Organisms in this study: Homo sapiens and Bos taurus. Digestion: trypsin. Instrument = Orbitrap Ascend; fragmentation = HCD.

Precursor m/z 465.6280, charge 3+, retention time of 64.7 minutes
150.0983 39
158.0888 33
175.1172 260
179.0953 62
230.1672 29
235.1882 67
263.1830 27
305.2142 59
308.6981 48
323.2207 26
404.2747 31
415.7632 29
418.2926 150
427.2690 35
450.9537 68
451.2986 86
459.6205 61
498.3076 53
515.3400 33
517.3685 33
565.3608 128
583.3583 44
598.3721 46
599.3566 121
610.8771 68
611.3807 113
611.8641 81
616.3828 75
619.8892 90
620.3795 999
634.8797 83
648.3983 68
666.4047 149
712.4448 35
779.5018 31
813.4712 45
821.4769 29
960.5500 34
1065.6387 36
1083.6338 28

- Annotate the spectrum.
  175.12 = y1+ +R | 515.34 = y4+ +ALR | 616.38 = y5+ +T | 308.70 = y5++ | 415.76 = y7++ +TL | 418.29 = b1+ +(tmtpro)-L | 565.36 = b2+ +F | 666.40 = b3+ +T | 779.50 = b4+ +L | 610.88 = b8++ | 158.09 = y1-NH3+ | 427.27 = y3-NH3+ | 498.31 = y4-NH3+ | 598.37 = y5-H2O+ | 599.36 = y5-NH3+ | 712.44 = y6-NH3+ | 813.47 = y7-NH3+ | 960.55 = y8-NH3+ | 648.40 = b3-H2O+ | 459.62 = precursor-H2O+++ | 305.21 = intact tag

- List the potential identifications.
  {"(tmtpro)-LFTLTALRR": "secure, 99%"}